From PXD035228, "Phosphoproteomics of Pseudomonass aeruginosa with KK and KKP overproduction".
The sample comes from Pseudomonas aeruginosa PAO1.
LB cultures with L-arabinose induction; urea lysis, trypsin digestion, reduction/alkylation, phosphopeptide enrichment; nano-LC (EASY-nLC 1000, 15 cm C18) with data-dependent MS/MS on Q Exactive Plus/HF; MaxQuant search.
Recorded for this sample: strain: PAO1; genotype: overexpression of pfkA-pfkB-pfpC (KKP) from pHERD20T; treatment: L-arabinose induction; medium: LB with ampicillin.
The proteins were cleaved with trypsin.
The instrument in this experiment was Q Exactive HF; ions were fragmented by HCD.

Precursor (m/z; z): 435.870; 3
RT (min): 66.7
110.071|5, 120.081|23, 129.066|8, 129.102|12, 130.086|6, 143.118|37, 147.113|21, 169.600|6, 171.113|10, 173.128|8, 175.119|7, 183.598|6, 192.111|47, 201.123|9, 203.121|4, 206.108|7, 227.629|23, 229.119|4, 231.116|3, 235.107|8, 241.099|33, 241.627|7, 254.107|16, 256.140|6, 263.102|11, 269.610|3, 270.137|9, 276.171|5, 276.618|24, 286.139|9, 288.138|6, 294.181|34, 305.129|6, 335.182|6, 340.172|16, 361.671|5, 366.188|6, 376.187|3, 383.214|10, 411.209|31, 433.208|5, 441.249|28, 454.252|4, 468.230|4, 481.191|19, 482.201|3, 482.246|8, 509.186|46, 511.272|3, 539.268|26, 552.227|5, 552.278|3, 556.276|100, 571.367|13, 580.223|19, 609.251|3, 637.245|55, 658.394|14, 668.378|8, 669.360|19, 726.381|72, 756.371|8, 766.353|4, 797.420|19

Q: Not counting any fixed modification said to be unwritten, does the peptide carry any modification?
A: Yes, it has phosphorylation on S3.

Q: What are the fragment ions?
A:
147.113	y1+
294.181	y2+
441.249	y3+
556.276	y4+
669.360	y5+
335.182	y5++
726.381	y6+
797.420	y7+
509.186	b5+
580.223	b6+
637.245	b7+
129.102	y1-H2O+
130.086	y1-NH3+
276.171	y2-H2O+
340.172	b4-H3PO4+
411.209	b5-H3PO4+
206.108	b5-H3PO4++
482.246	b6-H3PO4+
241.627	b6-H3PO4++
539.268	b7-H3PO4+
270.137	b7-H3PO4++
481.191	a5+
552.227	a6+
609.251	a7+
129.066	internal GA
143.118	internal GI-CO
171.113	internal GI
201.123	internal ID-CO
229.119	internal ID
235.107	internal DF-CO
263.102	internal DF
286.139	internal GID
376.187	internal IDF
433.208	internal GIDF
120.081	immonium F

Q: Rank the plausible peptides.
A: GRS(ph)GAAGIDFFK (0.99)

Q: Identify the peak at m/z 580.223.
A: mz=580.223; ion=b6+; description=the first 6 residues (GRSGAA), charge 1+

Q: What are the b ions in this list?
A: b5, b6 and b7.

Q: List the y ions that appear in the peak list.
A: y1, y2, y3, y4, y5, y6 and y7.

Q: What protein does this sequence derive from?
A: Probable outer membrane protein (PA2760, Q9I083), residues 95 to 106.